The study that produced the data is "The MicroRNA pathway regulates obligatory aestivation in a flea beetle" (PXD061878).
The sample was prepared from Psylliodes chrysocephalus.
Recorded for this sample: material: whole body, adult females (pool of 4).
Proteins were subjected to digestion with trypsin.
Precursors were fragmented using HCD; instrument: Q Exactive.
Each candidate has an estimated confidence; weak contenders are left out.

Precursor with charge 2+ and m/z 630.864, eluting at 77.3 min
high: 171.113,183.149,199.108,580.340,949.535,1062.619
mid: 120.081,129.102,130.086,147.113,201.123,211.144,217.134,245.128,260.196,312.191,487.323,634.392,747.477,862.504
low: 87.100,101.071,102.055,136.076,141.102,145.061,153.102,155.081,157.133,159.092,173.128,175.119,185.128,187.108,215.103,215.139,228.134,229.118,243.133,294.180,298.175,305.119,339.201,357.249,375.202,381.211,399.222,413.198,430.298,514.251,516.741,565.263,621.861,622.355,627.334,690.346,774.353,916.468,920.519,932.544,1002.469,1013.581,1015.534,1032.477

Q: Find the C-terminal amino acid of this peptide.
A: Lysine (K).

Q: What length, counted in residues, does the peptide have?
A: Residue count: 12.

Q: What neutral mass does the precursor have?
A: The calculation (m/z − 1.00728) × 2 returns 1259.713 Da.

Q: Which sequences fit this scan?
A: TPISDIFGGLLK (99%)

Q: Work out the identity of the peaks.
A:
147.113  y(1)
260.196  y(2)
430.298  y(4)
487.323  y(5)
634.392  y(6)
747.477  y(7)
862.504  y(8)
949.535  y(9)
1062.619  y(10)
580.340  y(11)^2+
199.108  b(2)
312.191  b(3)
399.222  b(4)
514.251  b(5)
627.334  b(6)
129.102  y(1)-H2O
130.086  y(1)-NH3
294.180  b(3)-H2O
381.211  b(4)-H2O
171.113  a(2)
621.861  p-H2O^2+
622.355  p-NH3^2+
173.128  int(IS-CO)
183.149  int(PI-CO)
201.123  int(IS)
211.144  int(PI)
228.134  int(GGL)
229.118  int(DI)
298.175  int(PIS)
375.202  int(IFGG)
120.081  imm. F

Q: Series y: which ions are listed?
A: y1, y2, y4, y5, y6, y7, y8, y9, y10 and y11.